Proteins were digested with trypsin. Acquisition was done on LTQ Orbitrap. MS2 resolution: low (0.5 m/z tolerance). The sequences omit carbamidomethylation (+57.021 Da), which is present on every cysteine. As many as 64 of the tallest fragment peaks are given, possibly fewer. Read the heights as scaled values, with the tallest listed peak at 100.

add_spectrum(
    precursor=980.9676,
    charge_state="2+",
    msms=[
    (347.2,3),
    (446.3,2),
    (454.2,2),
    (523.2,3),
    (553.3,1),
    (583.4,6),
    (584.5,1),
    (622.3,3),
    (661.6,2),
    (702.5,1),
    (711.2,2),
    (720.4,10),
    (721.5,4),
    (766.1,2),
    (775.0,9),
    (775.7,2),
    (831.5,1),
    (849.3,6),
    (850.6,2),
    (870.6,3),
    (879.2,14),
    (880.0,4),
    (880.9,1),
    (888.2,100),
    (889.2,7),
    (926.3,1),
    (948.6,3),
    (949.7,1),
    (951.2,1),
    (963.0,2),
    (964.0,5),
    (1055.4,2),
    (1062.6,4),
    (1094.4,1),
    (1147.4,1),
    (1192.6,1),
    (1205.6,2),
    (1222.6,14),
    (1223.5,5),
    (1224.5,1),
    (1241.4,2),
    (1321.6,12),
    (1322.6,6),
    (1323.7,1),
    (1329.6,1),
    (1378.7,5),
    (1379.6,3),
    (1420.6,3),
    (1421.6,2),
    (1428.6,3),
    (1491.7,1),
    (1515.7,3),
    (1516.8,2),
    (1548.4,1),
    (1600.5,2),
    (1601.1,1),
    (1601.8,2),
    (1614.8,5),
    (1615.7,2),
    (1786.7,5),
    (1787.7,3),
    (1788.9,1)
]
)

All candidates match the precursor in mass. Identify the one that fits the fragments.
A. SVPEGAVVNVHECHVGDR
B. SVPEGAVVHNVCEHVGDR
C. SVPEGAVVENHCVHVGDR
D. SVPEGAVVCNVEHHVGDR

Answer: D, SVPEGAVVCNVEHHVGDR. Matched b and y ions: 16 for A, 16 for B, 16 for C and 21 for D.

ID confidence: 0.99
Assignments: 888.2 is y16++ | 879.2 is y16-H2O++ | 1222.6 is y10 | 1321.6 is y11 | 720.4 is y6 | 775.0 is y14++ | 849.3 is y7 | 583.4 is y5 | 1322.6 is y11 M+1 | 1786.7 is b17 | 1378.7 is b13 | 1614.8 is b15 | 1062.6 is y9 | 1515.7 is b14 | 1420.6 is y12 | 1787.7 is b17 M+1 | 523.2 is b6-H2O | 948.6 is y8 | 347.2 is y3 | 1379.6 is b13 M+1 | 622.3 is b7-H2O | 1615.7 is b15 M+1 | 446.3 is y4 | 1421.6 is y12 M+1 | 1205.6 is y10-NH3 | 1516.8 is b14 M+1 | 584.5 is y5 M+1 | 949.7 is y8 M+1